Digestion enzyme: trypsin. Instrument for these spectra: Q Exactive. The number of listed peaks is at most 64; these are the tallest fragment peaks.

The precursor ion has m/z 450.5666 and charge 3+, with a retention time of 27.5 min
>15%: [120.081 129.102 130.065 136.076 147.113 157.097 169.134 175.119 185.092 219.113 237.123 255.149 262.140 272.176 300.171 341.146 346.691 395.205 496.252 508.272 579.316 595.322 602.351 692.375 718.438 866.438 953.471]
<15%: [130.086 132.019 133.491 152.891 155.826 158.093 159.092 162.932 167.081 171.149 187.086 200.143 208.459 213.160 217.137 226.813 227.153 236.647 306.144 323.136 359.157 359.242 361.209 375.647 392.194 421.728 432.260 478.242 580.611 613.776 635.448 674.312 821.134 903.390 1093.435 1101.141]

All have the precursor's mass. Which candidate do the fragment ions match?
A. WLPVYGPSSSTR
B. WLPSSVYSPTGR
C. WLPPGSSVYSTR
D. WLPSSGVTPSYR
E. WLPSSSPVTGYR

Answer: E

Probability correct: 99%
Peaks accounted for: 175.119 [y1], 395.205 [y3], 496.252 [y4], 595.322 [y5], 692.375 [y6], 346.691 [y6^2], 866.438 [y8], 953.471 [y9], 300.171 [b2], 158.093 [y1-NH3], 478.242 [y4-H2O], 272.176 [a2], 359.157 [internal PSSS], 136.076 [imm. Y], 159.092 [imm. W]